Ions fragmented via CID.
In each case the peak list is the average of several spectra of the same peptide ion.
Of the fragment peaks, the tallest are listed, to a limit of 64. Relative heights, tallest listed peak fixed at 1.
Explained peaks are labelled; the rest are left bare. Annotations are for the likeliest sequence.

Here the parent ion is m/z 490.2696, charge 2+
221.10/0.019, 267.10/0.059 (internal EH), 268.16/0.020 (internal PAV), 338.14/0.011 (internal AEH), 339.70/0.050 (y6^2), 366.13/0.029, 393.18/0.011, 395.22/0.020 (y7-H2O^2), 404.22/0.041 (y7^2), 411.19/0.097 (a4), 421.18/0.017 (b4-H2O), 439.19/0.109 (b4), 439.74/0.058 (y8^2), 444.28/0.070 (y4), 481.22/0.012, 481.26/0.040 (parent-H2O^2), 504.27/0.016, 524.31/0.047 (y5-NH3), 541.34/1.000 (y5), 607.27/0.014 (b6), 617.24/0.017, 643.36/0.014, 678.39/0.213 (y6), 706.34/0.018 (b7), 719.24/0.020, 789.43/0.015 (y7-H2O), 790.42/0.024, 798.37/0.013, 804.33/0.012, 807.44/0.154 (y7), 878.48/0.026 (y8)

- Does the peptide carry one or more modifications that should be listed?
  The answer is no.

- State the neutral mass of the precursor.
  That works out to 978.525 Da: (m/z − 1.00728) × 2.

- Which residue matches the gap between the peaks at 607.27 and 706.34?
  Peak-to-peak difference 99.07; matches valine (V), residue mass 99.07.

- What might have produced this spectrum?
  1) TAEHPAVVR 99%